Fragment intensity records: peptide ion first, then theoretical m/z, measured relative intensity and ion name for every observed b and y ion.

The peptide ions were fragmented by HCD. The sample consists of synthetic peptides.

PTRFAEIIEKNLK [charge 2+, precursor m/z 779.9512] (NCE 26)
650.356  100% (b11 2+)
706.898  100% (b12 2+)
1057.568  50% (b9)
1185.663  50% (b10)

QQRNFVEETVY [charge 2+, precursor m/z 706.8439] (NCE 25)
182.081  24% (y1)
281.150  28% (y2)
387.206  10% (b6 2+)
451.728  24% (b7 2+)
516.249  79% (b8 2+)
566.773  100% (b9 2+)
616.307  21% (b10 2+)
674.337  21% (b5)
773.405  66% (b6)
902.448  41% (b7)
1031.490  48% (b8)
1132.538  62% (b9)
1231.607  17% (b10)

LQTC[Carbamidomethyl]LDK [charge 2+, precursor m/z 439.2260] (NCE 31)
147.113  15% (y1)
242.150  22% (b2)
262.140  26% (y2)
343.198  2% (b3)
375.224  20% (y3)
535.254  16% (y4)
636.302  100% (y5)
764.361  25% (y6)

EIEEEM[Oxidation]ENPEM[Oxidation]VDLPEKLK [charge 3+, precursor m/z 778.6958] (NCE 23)
243.134  7% (b2)
372.177  3% (b3)
544.805  2% (y9 2+)
614.387  5% (y5)
657.852  17% (y11 2+)
714.874  10% (y12 2+)
727.471  3% (y6)
779.395  100% (y13 2+)
852.913  19% (y14 2+)
917.434  22% (y15 2+)
981.955  19% (y16 2+)
1046.477  29% (y17 2+)

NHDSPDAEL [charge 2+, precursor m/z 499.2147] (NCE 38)
132.102  95% (y1)
252.109  100% (b2)
261.145  3% (y2)
276.114  2% (b5 2+)
333.628  3% (b6 2+)
367.136  64% (b3)
454.168  99% (b4)
551.221  3% (b5)
666.248  76% (b6)
737.285  37% (b7)
866.328  9% (b8)

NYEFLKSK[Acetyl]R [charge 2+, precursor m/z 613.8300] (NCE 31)
175.119  16% (y1)
278.114  64% (b2)
280.679  3% (y4 2+)
337.221  3% (y5 2+)
345.224  10% (y2)
407.156  59% (b3)
410.756  25% (y6 2+)
432.257  61% (y3)
475.277  34% (y7 2+)
554.225  15% (b4)
556.809  44% (y8 2+)
560.352  74% (y4)
667.309  3% (b5)
673.436  67% (y5)
820.504  100% (y6)
882.436  1% (b7)
949.547  92% (y7)
1052.541  1% (b8)
1112.610  3% (y8)

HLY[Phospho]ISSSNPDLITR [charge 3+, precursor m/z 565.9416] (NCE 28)
175.119  7% (y1)
251.150  8% (b2)
276.167  11% (y2)
347.652  3% (b5 2+)
357.711  71% (y6 2+)
389.251  19% (y3)
414.732  6% (y7 2+)
494.180  22% (b3)
502.335  40% (y4)
607.264  34% (b4)
617.362  35% (y5)
694.296  20% (b5)
714.414  100% (y6)
781.328  10% (b6)
828.457  9% (y7)
868.360  2% (b7)
982.403  15% (b8)

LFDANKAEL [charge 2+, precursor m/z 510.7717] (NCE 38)
132.102  73% (y1)
261.160  62% (b2)
376.187  42% (b3)
460.277  90% (y4)
574.320  33% (y5)
645.357  52% (y6)
760.399  100% (b7)
889.441  13% (b8)
907.452  27% (y8)